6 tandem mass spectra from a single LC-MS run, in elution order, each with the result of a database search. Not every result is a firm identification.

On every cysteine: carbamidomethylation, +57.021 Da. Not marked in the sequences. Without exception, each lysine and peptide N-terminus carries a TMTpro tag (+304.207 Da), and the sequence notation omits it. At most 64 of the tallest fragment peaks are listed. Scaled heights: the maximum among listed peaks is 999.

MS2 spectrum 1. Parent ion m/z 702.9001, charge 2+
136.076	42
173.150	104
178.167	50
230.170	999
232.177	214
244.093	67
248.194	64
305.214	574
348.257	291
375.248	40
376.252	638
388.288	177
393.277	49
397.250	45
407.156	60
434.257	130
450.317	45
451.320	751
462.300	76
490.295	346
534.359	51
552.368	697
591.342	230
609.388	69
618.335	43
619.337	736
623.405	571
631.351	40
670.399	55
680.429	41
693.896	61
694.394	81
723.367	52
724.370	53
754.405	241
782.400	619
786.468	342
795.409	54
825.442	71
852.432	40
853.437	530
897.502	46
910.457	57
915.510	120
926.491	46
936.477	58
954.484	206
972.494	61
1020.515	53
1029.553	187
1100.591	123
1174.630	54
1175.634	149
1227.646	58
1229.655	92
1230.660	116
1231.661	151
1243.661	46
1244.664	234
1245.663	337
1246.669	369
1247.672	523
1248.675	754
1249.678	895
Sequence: ANEYATK (prob. 99%)
Mods: only the fixed ones | Chemical formula: C50[13C]14H103N11[15N]4O19 | Error: -3.5 ppm | Matched intensity: 55% | Backbone bonds with an ion: 6 of 6 | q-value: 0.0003 | Observed mass: 1403.786 Da
Fragment matches:
| m/z | ion |
|---|---|
| 451.32 | y1 |
| 619.34 | b3 |
| 552.37 | y2 |
| 376.25 | b1 |
| 782.40 | b4 |
| 305.21 | cleaved tag |
| 623.41 | y3 |
| 853.44 | b5 |
| 490.30 | b2 |
| 786.47 | y4 |
| 348.26 | a1 |
| 754.41 | a4 |
| 591.34 | a3 |
| 954.48 | b6 |
| 1029.55 | y6 |
| 915.51 | y5 |
| 694.39 | precursor-NH3²⁺ |
| 462.30 | a2 |
| 825.44 | a5 |
| 244.09 | int. NE |
| 693.90 | precursor-H2O²⁺ |
| 407.16 | int. NEY |
| 936.48 | b6-H2O |
| 534.36 | y2-H2O |
| 926.49 | a6 |
| 897.50 | y5-H2O |
| 136.08 | Imm-Y |

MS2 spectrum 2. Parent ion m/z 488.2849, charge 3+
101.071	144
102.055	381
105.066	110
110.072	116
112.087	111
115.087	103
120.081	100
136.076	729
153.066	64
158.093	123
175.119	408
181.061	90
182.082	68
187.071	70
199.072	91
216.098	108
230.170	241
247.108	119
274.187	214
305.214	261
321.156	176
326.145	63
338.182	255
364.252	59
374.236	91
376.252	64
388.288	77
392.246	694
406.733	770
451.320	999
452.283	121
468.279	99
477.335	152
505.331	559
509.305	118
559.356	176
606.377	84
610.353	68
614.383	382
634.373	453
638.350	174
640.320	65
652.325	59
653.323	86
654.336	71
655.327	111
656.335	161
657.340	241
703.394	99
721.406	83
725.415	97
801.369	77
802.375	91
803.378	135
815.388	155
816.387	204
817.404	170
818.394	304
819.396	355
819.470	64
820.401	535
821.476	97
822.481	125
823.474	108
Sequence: SIESQYK (prob. 60%); or SLESQYK (prob. 35%)
Observed mass: 1461.833 Da
Fragment matches (top candidate):
| m/z | ion |
|---|---|
| 451.32 | y1 |
| 136.08 | Imm-Y |
| 392.25 | b1 |
| 505.33 | b2 |
| 634.37 | b3 |
| 614.38 | y2 |
| 102.06 | Imm-E |
| 305.21 | cleaved tag |
| 477.34 | a2 |
| 101.07 | Imm-Q |
| 216.10 | int. SQ |
| 703.39 | b4-H2O |
| 725.42 | y3-NH3 |
| 606.38 | a3 |
| 721.41 | b4 |
| 364.25 | a1 |

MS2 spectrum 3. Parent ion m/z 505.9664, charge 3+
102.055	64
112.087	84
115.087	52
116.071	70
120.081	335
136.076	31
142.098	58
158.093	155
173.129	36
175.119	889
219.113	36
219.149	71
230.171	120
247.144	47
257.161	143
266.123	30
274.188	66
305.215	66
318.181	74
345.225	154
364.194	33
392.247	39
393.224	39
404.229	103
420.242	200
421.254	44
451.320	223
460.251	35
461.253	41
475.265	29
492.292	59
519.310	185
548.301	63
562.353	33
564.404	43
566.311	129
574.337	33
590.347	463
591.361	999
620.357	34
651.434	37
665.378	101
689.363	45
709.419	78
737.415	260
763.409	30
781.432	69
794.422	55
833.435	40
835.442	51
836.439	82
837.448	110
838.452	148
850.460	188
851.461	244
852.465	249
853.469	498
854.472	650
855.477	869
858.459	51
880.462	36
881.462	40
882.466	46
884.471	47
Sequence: SSSVEASLK (prob. 90%)
Mods: only the fixed ones | Chemical formula: C53[13C]14H116N12[15N]4O22 | Error: -1.8 ppm | Matched intensity: 11% | Backbone bonds with an ion: 8 of 8 | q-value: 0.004 | Observed mass: 1514.877 Da
Fragment matches:
| m/z | ion |
|---|---|
| 451.32 | y1 |
| 519.31 | y7²⁺ |
| 566.31 | b3 |
| 665.38 | b4 |
| 305.22 | cleaved tag |
| 102.06 | Imm-E |
| 548.30 | b3-H2O |
| 794.42 | b5 |
| 564.40 | y2 |
| 392.25 | b1 |
| 651.43 | y3 |

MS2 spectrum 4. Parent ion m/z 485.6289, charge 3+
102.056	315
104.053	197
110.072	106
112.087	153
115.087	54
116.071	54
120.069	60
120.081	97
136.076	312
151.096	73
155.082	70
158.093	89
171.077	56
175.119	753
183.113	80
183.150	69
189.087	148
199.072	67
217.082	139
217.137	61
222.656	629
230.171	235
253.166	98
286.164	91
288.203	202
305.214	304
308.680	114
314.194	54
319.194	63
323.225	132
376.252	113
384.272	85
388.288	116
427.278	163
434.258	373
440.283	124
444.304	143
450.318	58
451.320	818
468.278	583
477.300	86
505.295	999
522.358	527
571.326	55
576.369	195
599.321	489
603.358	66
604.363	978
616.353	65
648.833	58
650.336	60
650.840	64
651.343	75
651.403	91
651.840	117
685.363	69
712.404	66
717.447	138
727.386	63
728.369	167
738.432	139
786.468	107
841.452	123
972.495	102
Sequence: EAVLSEAK (prob. 99%)
Mods: only the fixed ones | Chemical formula: C52[13C]14H113N11[15N]4O20 | Error: +0.8 ppm | Matched intensity: 42% | Backbone bonds with an ion: 7 of 7 | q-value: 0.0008 | Observed mass: 1453.865 Da
Fragment matches:
| m/z | ion |
|---|---|
| 505.30 | b2 |
| 604.36 | b3 |
| 451.32 | y1 |
| 522.36 | y2 |
| 434.26 | b1 |
| 102.06 | Imm-E |
| 305.21 | cleaved tag |
| 576.37 | a3 |
| 738.43 | y4 |
| 717.45 | b4 |
| 786.47 | b5-H2O |
| 253.17 | y2-NH3²⁺ |
| 651.40 | y3 |
| 477.30 | a2 |

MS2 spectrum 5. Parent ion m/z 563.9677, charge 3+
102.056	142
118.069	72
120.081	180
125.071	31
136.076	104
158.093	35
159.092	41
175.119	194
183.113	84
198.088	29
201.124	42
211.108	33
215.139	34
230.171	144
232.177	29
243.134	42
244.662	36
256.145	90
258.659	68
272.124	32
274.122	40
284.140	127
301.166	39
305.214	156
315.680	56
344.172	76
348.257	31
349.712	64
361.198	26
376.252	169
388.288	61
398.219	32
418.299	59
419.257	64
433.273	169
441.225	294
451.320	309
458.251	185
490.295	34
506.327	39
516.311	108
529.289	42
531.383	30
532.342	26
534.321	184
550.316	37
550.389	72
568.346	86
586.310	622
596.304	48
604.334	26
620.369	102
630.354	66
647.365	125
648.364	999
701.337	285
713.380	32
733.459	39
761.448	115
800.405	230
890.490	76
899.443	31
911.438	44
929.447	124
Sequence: AGTNIEVDGAPWR (prob. 99%)
Mods: only the fixed ones | Chemical formula: C68[13C]7H117N19[15N]2O23 | Error: +0.4 ppm | Matched intensity: 69% | Backbone bonds with an ion: 12 of 12 | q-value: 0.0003 | Observed mass: 1688.881 Da
Fragment matches:
| m/z | ion |
|---|---|
| 648.36 | b4 |
| 586.31 | y5 |
| 441.23 | y3-NH3 |
| 701.34 | y6 |
| 800.41 | y7 |
| 175.12 | y1 |
| 458.25 | y3 |
| 534.32 | b3 |
| 433.27 | b2 |
| 376.25 | b1 |
| 305.21 | cleaved tag |
| 102.06 | Imm-E |
| 284.14 | int. PW |
| 929.45 | y8 |
| 761.45 | b5 |
| 516.31 | b3-H2O |
| 620.37 | a4 |
| 256.15 | int. PW-CO |
| 344.17 | y2-NH3 |
| 890.49 | b6 |
| 630.35 | b4-H2O |
| 911.44 | y8-H2O |
| 243.13 | int. IE |
| 529.29 | y4 |
| 159.09 | Imm-W |
| 506.33 | a3 |
| 158.09 | y1-NH3 |
| 215.14 | int. IE-CO |
| 272.12 | int. VDG |
| 348.26 | a1 |
| 361.20 | y2 |

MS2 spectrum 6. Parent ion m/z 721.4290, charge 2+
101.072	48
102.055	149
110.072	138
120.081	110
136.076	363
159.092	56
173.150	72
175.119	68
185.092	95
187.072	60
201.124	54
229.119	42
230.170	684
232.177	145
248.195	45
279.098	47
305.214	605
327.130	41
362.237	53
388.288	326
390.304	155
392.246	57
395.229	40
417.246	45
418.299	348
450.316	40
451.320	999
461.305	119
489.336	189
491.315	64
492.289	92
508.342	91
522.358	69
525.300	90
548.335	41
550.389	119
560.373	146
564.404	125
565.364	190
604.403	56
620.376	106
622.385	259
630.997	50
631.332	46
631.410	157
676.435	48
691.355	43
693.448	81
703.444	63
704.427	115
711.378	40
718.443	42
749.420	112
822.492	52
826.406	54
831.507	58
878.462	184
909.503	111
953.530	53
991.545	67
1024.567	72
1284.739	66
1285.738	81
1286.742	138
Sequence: LAMEEIK (prob. 55%); or LAMEELK (prob. 30%)
Observed mass: 1440.843 Da
Fragment matches (top candidate):
| m/z | ion |
|---|---|
| 451.32 | y1 |
| 305.21 | cleaved tag |
| 418.30 | b1 |
| 489.34 | b2 |
| 878.46 | b5 |
| 390.30 | a1 |
| 102.06 | Imm-E |
| 564.40 | y2 |
| 749.42 | b4 |
| 620.38 | b3 |
| 693.45 | y3 |
| 1024.57 | y6 |
| 991.55 | b6 |
| 953.53 | y5 |
| 822.49 | y4 |

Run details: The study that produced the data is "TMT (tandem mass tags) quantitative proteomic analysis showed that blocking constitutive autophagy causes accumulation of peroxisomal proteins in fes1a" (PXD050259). Derived from Arabidopsis thaliana. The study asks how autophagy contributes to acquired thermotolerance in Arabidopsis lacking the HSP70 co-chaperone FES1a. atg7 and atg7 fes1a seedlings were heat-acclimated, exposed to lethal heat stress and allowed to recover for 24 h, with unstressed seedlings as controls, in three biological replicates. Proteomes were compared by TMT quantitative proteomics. Digestion protease: trypsin. How were the spectra acquired? On Q Exactive HF, using HCD.